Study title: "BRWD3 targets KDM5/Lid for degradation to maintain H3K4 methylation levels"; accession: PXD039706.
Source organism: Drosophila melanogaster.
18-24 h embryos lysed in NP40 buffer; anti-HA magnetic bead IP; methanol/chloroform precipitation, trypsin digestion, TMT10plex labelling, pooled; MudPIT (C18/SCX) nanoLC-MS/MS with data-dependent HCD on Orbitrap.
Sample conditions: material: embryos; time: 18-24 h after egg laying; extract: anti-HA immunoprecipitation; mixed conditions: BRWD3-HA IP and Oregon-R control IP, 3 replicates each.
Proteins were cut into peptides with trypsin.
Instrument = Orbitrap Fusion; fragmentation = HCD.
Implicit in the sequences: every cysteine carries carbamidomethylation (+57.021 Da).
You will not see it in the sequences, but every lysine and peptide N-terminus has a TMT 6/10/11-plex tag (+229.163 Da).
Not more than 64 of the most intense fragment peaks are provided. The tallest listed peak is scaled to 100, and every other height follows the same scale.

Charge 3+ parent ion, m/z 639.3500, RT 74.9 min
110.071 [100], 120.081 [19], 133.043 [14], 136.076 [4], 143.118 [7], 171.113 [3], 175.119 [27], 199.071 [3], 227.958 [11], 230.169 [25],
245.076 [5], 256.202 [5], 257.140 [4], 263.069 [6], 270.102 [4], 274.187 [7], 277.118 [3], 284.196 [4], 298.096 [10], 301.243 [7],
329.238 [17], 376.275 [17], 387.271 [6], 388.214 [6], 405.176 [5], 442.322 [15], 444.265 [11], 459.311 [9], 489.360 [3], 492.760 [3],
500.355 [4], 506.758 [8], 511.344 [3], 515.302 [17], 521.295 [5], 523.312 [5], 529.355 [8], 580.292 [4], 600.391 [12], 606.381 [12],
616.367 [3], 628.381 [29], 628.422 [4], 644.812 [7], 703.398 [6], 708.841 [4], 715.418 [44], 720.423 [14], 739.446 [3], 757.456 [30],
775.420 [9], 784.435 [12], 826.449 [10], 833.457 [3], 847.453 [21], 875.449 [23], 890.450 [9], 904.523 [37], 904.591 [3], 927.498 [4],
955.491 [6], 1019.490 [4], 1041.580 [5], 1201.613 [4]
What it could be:
  VISADCHFEQLLVR [0.99]
PTMs: only the fixed ones | Chemical formula: C82[13C]4H139N22[15N]O24S | Precursor mass error: +4.9 ppm | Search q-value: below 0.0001 | Protein: EG:8D8.1 protein (fs(1)N, O76904) | Protein positions: 837-850
Peak assignments: Imm-H 110.071, Imm-F 120.081, Imm-C(cam) 133.043, y1 175.119, tag ion 230.169, internal CH-CO 270.102, y2 274.187, internal FE 277.118, internal CH 298.096, a1 301.243, b1 329.238, y3 387.271, internal FEQ 405.176, b2 442.322, y4 500.355, b7²⁺ 506.758, b3-H2O 511.344, y8²⁺ 521.295, b3 529.355, b8²⁺ 580.292, b4 600.391, b9²⁺ 644.812, b10²⁺ 708.841, b5 715.418, y6-H2O 739.446, y6 757.456, a6 847.453, b6 875.449, y7 904.523, y8 1041.580, y9 1201.613